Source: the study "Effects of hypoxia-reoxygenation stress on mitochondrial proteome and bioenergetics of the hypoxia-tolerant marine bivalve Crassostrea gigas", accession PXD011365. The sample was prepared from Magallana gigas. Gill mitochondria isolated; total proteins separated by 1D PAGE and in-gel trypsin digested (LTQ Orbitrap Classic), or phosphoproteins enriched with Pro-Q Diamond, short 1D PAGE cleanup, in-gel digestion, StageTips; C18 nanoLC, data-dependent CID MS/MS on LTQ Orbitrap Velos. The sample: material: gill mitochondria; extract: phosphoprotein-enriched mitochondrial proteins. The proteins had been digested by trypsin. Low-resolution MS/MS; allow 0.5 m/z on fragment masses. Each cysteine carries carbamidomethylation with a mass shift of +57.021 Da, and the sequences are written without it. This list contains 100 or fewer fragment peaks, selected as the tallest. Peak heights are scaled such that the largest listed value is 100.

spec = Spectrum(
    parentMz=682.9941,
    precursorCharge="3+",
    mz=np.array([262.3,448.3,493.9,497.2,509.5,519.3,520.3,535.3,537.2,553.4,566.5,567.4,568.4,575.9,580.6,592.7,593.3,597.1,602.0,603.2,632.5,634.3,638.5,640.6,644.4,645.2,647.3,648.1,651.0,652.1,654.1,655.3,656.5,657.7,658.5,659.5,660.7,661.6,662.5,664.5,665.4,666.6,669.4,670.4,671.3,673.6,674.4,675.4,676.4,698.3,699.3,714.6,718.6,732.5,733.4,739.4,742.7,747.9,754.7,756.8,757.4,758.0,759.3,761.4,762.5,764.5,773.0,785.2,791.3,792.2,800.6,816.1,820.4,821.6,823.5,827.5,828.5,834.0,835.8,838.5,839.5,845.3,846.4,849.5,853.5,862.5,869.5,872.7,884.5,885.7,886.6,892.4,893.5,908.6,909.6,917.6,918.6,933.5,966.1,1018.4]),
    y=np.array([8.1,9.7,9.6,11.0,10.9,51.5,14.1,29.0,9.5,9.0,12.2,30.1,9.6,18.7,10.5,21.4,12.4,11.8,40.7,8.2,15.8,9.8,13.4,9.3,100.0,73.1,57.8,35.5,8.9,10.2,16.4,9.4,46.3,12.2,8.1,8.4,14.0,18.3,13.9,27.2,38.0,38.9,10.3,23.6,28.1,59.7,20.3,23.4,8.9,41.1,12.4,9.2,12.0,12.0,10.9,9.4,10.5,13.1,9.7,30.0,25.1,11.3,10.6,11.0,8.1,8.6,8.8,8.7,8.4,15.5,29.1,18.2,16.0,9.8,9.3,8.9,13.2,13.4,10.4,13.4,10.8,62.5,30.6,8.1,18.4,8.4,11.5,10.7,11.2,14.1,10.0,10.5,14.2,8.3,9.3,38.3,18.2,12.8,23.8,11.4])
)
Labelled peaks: y2 = 262.3; y4 = 448.3; b9^2 = 493.9; y5 = 535.3; b11^2 = 602.0; b12^2 = 675.4; y6 = 698.3; y6 M+1 = 699.3; b13^2 = 756.8; b14^2 = 800.6; y7 = 845.3; y7 M+1 = 846.4; b16^2 = 893.5
First choice: WSFRPAGLASEFYSAN(+0.98)SR
Certainty: 95%
Modified residues: deamidation on N16 | Elemental formula: C93H131N25O28 | Precursor error: +0.5 ppm | Intensity explained: 18% | Order not fixed by the main ion series: W1-A9, S10-E11, A15-N16, S17-R18